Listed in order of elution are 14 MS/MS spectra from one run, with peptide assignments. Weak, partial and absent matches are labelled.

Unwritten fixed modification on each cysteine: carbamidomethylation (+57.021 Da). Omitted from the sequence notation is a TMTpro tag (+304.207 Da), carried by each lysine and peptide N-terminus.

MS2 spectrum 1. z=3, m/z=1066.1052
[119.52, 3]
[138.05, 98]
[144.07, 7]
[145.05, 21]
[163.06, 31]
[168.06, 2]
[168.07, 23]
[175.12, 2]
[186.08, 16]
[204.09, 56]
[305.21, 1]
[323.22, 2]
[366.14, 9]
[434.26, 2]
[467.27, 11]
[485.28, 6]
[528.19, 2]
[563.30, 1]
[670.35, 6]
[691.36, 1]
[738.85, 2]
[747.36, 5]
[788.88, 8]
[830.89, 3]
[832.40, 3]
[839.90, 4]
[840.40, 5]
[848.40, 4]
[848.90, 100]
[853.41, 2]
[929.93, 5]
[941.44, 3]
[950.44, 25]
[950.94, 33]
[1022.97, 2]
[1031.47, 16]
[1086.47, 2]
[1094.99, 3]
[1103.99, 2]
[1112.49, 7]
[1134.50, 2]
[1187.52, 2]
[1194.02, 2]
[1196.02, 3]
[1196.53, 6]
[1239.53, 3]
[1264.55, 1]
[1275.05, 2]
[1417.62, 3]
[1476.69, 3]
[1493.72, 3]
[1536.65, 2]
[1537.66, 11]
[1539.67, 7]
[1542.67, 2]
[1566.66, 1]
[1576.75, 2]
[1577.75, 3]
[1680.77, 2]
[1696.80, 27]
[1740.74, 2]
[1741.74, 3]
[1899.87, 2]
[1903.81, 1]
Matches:
- EEQYN(HexNAc2Hex8)STYR - 90%
Theoretical neutral mass: 3195.2932 Da | Precursor mass error: +0.2 ppm
Peak annotations: 848.90 [Y1++], 138.05 [oxonium HexNAc fragment], 204.09 [oxonium HexNAc], 1696.80 [Y1], 950.44 [b5-H2O], 168.07 [oxonium HexNAc-2H2O], 1031.47 [Y3++], 186.08 [oxonium HexNAc-H2O], 366.14 [oxonium HexHexNAc], 144.07 [oxonium HexNAc fragment], 1112.49 [Y4++], 747.36 [Y0++], 1493.72 [Y0], 434.26 [b1], 175.12 [y1], 1899.87 [Y2], 528.19 [oxonium Hex2HexNAc], 691.36 [b3], 563.30 [b2], 305.21 [whole tag]

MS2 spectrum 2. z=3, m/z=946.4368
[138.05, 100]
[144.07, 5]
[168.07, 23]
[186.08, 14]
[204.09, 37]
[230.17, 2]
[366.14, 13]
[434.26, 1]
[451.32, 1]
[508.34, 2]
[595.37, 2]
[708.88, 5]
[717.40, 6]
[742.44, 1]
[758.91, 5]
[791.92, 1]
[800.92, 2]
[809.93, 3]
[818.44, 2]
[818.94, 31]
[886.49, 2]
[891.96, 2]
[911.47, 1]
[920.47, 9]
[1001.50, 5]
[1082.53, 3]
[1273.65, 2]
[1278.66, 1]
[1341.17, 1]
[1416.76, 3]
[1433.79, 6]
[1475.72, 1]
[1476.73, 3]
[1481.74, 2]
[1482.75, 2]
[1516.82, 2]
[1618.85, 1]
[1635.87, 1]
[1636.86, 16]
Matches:
- EN(HexNAc3Hex4Fuc1)GSFSGK - 90%
Theoretical neutral mass: 2836.2881 Da | Precursor mass error: +0.2 ppm | Source protein: Target of Nesh-SH3 (ABI3BP, Q7Z7G0) | Residues: 870-877 | Species: Homo sapiens
Peak annotations: 138.05 [oxonium HexNAc fragment], 204.09 [oxonium HexNAc], 818.94 [Y1++], 168.07 [oxonium HexNAc-2H2O], 1636.86 [Y1], 186.08 [oxonium HexNAc-H2O], 366.14 [oxonium HexHexNAc], 920.47 [Y2++], 1433.79 [Y0], 717.40 [Y0++], 1001.50 [Y3++], 144.07 [oxonium HexNAc fragment], 1082.53 [Y4++], 595.37 [y3], 508.34 [y2], 891.96 [Y1+Fuc++], 886.49 [y6], 434.26 [b1], 742.44 [y4], 451.32 [y1]

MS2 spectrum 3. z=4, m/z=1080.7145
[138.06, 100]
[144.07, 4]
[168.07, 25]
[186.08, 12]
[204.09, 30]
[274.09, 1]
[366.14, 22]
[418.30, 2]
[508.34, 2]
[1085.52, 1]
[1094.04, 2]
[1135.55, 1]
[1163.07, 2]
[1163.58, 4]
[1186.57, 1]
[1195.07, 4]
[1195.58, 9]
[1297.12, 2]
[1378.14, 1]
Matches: not identified

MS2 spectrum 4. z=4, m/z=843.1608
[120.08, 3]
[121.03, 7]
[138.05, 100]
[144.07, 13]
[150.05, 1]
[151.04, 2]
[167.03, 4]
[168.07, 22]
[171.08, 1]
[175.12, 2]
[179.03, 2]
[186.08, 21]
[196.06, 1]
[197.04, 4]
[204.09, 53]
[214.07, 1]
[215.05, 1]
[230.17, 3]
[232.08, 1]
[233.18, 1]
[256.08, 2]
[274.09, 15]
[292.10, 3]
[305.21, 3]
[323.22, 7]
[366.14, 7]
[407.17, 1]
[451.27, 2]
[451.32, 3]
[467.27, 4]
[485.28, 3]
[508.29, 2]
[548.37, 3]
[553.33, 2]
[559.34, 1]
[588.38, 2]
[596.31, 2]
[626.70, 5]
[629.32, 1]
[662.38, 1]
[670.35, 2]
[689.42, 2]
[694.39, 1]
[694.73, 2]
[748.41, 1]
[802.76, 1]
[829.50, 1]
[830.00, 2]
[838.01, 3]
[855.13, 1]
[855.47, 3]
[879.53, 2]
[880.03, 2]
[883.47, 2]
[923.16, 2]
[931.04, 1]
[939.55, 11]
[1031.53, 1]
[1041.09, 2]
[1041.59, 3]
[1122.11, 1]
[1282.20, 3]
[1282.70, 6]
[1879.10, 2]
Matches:
- QVIQNVTHK, glycosylated (about 1695 Da of glycan, composition uncertain) - 90%
Peak annotations: 138.05 [oxonium HexNAc fragment], 204.09 [oxonium HexNAc], 168.07 [oxonium HexNAc-2H2O], 186.08 [oxonium HexNAc-H2O], 274.09 [oxonium NeuAc-H2O], 144.07 [oxonium HexNAc fragment], 939.55 [Y1++], 366.14 [oxonium HexHexNAc], 626.70 [Y1+++], 838.01 [Y0++], 451.32 [y1], 292.10 [oxonium NeuAc], 305.21 [whole tag], 1041.59 [Y2++ isotope], 694.73 [Y2+++ isotope], 689.42 [y3], 1041.09 [Y2++], 588.38 [y2], 694.39 [Y2+++], 1122.11 [Y3++], 748.41 [Y3+++]

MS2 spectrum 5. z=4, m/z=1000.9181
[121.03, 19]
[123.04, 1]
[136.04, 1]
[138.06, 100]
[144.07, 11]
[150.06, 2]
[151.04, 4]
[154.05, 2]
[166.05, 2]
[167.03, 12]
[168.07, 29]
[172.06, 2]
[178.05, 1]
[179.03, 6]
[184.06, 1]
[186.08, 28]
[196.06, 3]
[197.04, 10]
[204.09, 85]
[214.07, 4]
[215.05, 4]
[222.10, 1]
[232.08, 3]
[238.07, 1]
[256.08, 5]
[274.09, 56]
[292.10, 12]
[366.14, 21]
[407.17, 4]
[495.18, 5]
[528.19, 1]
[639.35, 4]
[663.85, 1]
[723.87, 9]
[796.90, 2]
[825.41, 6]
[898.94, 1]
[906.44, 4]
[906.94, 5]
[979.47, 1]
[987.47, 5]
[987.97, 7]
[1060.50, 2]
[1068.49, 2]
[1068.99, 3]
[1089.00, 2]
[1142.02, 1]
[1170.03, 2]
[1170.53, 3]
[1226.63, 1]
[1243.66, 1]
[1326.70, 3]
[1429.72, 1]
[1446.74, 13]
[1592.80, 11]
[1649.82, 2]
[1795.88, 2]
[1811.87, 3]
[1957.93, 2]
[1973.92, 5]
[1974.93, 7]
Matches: unknown

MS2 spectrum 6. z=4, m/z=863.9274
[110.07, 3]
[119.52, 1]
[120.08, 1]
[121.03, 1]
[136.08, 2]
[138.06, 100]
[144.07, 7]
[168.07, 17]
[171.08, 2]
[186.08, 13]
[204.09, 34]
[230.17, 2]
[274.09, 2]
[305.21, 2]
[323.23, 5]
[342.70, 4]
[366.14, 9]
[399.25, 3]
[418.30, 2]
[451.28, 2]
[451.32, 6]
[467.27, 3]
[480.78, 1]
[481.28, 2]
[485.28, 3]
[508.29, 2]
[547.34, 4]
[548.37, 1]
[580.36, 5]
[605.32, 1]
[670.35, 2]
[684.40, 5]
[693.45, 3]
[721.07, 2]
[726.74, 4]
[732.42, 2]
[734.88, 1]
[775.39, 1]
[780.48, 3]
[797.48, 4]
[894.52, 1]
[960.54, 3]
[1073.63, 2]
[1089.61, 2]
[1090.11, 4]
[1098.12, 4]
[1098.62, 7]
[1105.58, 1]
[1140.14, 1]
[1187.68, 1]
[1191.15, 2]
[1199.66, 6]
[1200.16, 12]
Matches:
- LEHLYLNN(HexNAc3Hex4)NSIEK - 90%
Theoretical neutral mass: 3451.6737 Da | Precursor mass error: +2.0 ppm | Source protein: Prolargin (PRELP, P51888) | Residues: 313-325 | Species: Homo sapiens
Peak annotations: 138.06 [oxonium HexNAc fragment], 204.09 [oxonium HexNAc], 168.07 [oxonium HexNAc-2H2O], 186.08 [oxonium HexNAc-H2O], 1200.16 [Y1++ isotope], 366.14 [oxonium HexHexNAc], 144.07 [oxonium HexNAc fragment], 1098.62 [Y0++ isotope], 1199.66 [Y1++], 451.32 [y1], 580.36 [y2], 684.40 [b3], 797.48 [b4], 547.34 [b2], 342.70 [b3++], 1098.12 [Y0++], 399.25 [b4++], 110.07 [Imm-H], 960.54 [b5], 693.45 [y3], 780.48 [y4], 418.30 [b1], 305.21 [whole tag], 732.42 [Y0+++], 1073.63 [b6], 136.08 [Imm-Y], 1105.58 [y7-NH3], 894.52 [y5], 480.78 [b5++], 1187.68 [b7]

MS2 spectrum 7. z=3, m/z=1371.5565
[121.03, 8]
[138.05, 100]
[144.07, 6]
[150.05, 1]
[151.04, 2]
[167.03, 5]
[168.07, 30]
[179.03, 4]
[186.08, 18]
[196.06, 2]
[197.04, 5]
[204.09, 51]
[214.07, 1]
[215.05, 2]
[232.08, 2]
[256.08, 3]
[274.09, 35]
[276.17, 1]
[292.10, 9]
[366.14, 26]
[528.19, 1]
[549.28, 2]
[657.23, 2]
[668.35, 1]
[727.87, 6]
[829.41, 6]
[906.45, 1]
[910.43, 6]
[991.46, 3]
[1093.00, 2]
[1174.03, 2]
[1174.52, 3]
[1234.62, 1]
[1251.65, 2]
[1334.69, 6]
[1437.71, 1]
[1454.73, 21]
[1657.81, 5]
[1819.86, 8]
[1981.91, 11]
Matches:
- EDALN(HexNAc5Hex6NeuAc3)ETR - 90%
Theoretical neutral mass: 4111.6428 Da | Precursor mass error: +1.2 ppm | Source protein: Clusterin (CLU, P10909) | Residues: 82-89 | Species: Homo sapiens
Peak annotations: 138.05 [oxonium HexNAc fragment], 204.09 [oxonium HexNAc], 274.09 [oxonium NeuAc-H2O], 168.07 [oxonium HexNAc-2H2O], 366.14 [oxonium HexHexNAc], 1454.73 [Y1], 186.08 [oxonium HexNAc-H2O], 1981.91 [Y4], 292.10 [oxonium NeuAc], 1819.86 [Y3], 727.87 [Y1++], 144.07 [oxonium HexNAc fragment], 910.43 [Y3++], 829.41 [Y2++], 1657.81 [Y2], 991.46 [Y4++], 549.28 [b2], 657.23 [oxonium HexHexNAcNeuAc], 1251.65 [Y0], 276.17 [y2], 528.19 [oxonium Hex2HexNAc]

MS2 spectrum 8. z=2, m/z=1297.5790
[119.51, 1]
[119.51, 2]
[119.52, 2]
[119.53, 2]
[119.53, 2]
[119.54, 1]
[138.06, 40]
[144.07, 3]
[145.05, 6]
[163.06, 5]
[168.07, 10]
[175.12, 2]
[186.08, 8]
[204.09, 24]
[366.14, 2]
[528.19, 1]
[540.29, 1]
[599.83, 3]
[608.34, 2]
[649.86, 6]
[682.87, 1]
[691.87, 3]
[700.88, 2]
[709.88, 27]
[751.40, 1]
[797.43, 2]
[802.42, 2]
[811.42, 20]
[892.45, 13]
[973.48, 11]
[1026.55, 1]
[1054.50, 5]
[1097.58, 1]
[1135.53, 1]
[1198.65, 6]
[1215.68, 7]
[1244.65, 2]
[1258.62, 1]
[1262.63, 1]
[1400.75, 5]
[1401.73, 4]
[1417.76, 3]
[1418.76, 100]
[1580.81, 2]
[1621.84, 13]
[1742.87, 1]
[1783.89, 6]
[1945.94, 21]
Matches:
- N(HexNAc2Hex6)GSLFAFR - 90%
Theoretical neutral mass: 2593.1489 Da | Precursor mass error: -2.1 ppm | Source protein: Vitronectin (VTN, P04004) | Residues: 169-176 | Species: Homo sapiens
Peak annotations: 1418.76 [Y1], 138.06 [oxonium HexNAc fragment], 709.88 [Y1++], 204.09 [oxonium HexNAc], 1945.94 [Y4], 811.42 [Y2++], 1621.84 [Y2], 892.45 [Y3++], 973.48 [Y4++], 168.07 [oxonium HexNAc-2H2O], 186.08 [oxonium HexNAc-H2O], 1215.68 [Y0], 1783.89 [Y3], 1054.50 [Y5++], 144.07 [oxonium HexNAc fragment], 366.14 [oxonium HexHexNAc], 175.12 [y1], 608.34 [Y0++], 797.43 [y7], 528.19 [oxonium Hex2HexNAc], 540.29 [y4]

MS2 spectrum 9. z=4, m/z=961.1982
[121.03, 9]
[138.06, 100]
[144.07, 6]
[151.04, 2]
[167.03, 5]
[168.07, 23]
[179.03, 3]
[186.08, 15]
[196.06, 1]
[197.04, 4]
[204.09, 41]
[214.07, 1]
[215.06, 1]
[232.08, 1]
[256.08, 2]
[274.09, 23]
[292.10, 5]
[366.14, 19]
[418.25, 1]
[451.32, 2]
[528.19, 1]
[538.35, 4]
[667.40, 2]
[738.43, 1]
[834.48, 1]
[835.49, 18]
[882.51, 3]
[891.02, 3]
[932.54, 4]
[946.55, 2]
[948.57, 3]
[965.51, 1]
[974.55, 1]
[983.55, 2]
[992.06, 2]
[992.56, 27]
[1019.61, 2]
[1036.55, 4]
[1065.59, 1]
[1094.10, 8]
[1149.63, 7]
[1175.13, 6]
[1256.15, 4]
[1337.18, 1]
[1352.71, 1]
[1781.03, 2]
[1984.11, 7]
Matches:
- N(HexNAc4Hex5Fuc1NeuAc1)ETLALPAESK via the M+1 peak - 90%
Theoretical neutral mass: 3839.7577 Da | Source protein: Target of Nesh-SH3 (ABI3BP, Q7Z7G0) | Residues: 306-316 | Species: Homo sapiens
Peak annotations: 138.06 [oxonium HexNAc fragment], 204.09 [oxonium HexNAc], 992.56 [Y1++], 168.07 [oxonium HexNAc-2H2O], 274.09 [oxonium NeuAc-H2O], 366.14 [oxonium HexHexNAc], 835.49 [y5], 186.08 [oxonium HexNAc-H2O], 1094.10 [Y2++], 1984.11 [Y1], 1175.13 [Y3++], 144.07 [oxonium HexNAc fragment], 292.10 [oxonium NeuAc], 1256.15 [Y4++], 538.35 [y2], 948.57 [y6], 891.02 [Y0++], 451.32 [y1], 667.40 [y3], 1019.61 [y7], 1781.03 [Y0], 946.55 [b6], 1065.59 [Y1+Fuc++], 418.25 [y5++], 738.43 [y4], 528.19 [oxonium Hex2HexNAc], 1337.18 [Y5++]

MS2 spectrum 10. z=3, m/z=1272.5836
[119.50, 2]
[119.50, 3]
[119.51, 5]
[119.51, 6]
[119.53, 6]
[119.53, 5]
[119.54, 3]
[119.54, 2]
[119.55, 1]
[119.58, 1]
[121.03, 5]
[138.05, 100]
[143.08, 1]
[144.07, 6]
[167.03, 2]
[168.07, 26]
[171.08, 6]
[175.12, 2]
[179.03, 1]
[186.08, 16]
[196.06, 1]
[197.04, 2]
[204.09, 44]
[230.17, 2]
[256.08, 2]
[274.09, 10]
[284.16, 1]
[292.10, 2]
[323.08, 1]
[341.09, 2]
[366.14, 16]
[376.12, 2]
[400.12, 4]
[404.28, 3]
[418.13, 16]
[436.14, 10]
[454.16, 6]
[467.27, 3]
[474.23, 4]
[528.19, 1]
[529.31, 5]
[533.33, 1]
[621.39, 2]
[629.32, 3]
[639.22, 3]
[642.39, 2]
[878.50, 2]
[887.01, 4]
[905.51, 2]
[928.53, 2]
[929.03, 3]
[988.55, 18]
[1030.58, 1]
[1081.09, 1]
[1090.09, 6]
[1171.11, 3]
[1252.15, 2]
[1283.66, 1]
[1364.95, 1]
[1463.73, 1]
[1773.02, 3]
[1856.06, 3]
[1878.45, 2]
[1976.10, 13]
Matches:
- VEAAQN(HexNAc4Hex4NeuAc2)LTLPGSLR - 90%
Theoretical neutral mass: 3814.7313 Da | Precursor mass error: -0.6 ppm | Source protein: Tenascin (TNC, P24821) | Residues: 1387-1400 | Species: Homo sapiens
Peak annotations: 138.05 [oxonium HexNAc fragment], 204.09 [oxonium HexNAc], 168.07 [oxonium HexNAc-2H2O], 988.55 [Y1++], 186.08 [oxonium HexNAc-H2O], 366.14 [oxonium HexHexNAc], 1976.10 [Y1], 274.09 [oxonium NeuAc-H2O], 1090.09 [Y2++], 144.07 [oxonium HexNAc fragment], 529.31 [y5], 887.01 [Y0++], 1171.11 [Y3++], 404.28 [b1], 1773.02 [Y0], 175.12 [y1], 1252.15 [Y4++], 292.10 [oxonium NeuAc], 642.39 [y6], 533.33 [b2], 528.19 [oxonium Hex2HexNAc], 1030.58 [b7], 143.08 [AA internal]

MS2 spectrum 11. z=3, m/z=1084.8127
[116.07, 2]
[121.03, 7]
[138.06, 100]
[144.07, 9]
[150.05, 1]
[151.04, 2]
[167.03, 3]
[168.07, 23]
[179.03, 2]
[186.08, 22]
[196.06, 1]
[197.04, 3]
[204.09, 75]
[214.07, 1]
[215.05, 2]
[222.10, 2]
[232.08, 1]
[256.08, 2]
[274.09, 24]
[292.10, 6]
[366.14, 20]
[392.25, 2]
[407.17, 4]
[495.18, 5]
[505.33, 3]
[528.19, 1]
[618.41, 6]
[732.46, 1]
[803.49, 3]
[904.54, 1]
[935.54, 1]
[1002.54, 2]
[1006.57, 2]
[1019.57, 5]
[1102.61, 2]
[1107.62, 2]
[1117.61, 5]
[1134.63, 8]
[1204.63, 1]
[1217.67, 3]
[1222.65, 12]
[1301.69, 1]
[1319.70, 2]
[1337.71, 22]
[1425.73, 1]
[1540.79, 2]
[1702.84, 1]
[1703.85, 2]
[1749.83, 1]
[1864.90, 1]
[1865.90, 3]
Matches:
- SIINATDP carrying about 2118 Da of N-glycan of unsettled composition - 90%
Peak annotations: 138.06 [oxonium HexNAc fragment], 204.09 [oxonium HexNAc], 168.07 [oxonium HexNAc-2H2O], 186.08 [oxonium HexNAc-H2O], 1337.71 [Y1], 366.14 [oxonium HexHexNAc], 144.07 [oxonium HexNAc fragment], 1134.63 [Y0], 618.41 [b3], 1019.57 [b7], 505.33 [b2], 1865.90 [Y4 isotope], 803.49 [b5], 392.25 [b1], 1002.54 [b7-NH3], 1703.85 [Y3 isotope], 1540.79 [Y2], 116.07 [y1], 732.46 [b4], 1864.90 [Y4], 528.19 [oxonium Hex2HexNAc], 904.54 [b6], 1702.84 [Y3]

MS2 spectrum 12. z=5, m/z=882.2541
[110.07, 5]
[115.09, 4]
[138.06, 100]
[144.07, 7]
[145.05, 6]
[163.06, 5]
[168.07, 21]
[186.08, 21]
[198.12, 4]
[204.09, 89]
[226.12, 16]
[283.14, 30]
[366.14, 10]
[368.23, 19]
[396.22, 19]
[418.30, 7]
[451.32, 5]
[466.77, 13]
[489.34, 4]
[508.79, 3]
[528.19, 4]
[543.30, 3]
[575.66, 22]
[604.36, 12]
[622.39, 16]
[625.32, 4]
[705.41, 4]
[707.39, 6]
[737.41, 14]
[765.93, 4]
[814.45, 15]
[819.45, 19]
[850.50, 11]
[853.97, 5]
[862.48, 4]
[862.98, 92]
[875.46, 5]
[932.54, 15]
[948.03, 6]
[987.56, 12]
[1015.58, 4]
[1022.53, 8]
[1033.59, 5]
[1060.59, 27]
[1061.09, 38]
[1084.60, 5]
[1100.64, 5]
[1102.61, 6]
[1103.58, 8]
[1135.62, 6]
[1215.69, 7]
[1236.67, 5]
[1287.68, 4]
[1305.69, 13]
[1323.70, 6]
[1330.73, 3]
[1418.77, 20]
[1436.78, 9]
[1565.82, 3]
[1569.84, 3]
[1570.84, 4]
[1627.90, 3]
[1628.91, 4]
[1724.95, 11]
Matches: no reliable match

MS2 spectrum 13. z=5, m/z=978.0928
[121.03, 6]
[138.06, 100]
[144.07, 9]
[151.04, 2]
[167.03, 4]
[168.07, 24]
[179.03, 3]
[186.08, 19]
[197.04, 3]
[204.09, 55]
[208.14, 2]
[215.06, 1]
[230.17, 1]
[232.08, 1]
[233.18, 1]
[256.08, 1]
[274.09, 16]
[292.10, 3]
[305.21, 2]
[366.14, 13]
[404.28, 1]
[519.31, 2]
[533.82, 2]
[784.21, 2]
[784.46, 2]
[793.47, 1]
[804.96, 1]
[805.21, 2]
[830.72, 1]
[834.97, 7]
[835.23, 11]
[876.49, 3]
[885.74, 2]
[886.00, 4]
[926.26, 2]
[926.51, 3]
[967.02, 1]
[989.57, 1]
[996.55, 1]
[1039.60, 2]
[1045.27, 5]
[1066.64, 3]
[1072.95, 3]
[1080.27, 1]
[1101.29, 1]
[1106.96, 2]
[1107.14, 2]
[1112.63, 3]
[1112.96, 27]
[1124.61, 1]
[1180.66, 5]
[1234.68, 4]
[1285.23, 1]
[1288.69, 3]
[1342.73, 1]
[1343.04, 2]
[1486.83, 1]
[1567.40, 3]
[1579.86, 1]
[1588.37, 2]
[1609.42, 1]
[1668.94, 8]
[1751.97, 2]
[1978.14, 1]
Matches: not identified

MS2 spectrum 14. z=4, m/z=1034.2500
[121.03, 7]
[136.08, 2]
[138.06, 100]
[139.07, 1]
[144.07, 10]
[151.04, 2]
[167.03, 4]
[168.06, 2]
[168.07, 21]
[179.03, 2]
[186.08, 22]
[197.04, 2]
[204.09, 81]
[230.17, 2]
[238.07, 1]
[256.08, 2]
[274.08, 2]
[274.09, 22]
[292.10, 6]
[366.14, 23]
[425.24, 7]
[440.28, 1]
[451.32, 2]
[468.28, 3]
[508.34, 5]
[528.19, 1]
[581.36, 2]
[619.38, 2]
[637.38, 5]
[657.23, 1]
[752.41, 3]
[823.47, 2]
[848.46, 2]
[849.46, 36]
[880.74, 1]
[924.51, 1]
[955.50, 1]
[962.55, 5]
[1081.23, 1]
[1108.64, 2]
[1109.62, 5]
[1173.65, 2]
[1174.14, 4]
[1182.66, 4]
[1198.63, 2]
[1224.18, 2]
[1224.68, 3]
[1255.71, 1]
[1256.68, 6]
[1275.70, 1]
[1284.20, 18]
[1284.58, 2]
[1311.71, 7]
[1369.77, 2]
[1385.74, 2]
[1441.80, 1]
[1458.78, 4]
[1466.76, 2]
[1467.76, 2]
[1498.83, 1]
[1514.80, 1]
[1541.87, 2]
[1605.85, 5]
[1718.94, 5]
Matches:
- YLGNATAIFFLPDEGK carrying about 1769 Da of N-glycan of unsettled composition, taking the precursor as the M+1 isotope peak - 90%
Peak annotations: 138.06 [oxonium HexNAc fragment], 204.09 [oxonium HexNAc], 849.46 [y5], 366.14 [oxonium HexHexNAc], 186.08 [oxonium HexNAc-H2O], 168.07 [oxonium HexNAc-2H2O], 1284.20 [Y1++], 144.07 [oxonium HexNAc fragment], 425.24 [y5++], 1256.68 [y8], 1109.62 [y7], 637.38 [y3], 508.34 [y2], 962.55 [y6], 1182.66 [Y0++], 468.28 [b1], 581.36 [b2], 1466.76 [Y3++], 1385.74 [b10-NH3], 1108.64 [b8], 1369.77 [y9], 619.38 [y3-H2O], 451.32 [y1], 136.08 [Imm-Y], 823.47 [b5], 1255.71 [b9], 440.28 [a1], 528.19 [oxonium Hex2HexNAc], 924.51 [b6], 1498.83 [b11-NH3]

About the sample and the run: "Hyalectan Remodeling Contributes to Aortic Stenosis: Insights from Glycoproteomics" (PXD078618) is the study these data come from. Biological source: Homo sapiens. Guanidine HCl extracts of valve leaflets; reduction, alkylation, trypsin/LysC digestion, C18 cleanup, TMTpro 16plex labelling, HILIC-Z glycopeptide enrichment into 16 fractions; nanoLC C18 on Orbitrap Ascend with HCD-alt-EThcD. Recorded for this sample: material: aortic valve leaflet; extract: guanidine HCl extract, glycopeptide enriched (HILIC-Z); multiplexed groups: control valve, noncalcified and calcified regions of diseased valve, pooled reference. The digestion used trypsin. Instrument = Orbitrap Ascend; fragmentation = HCD.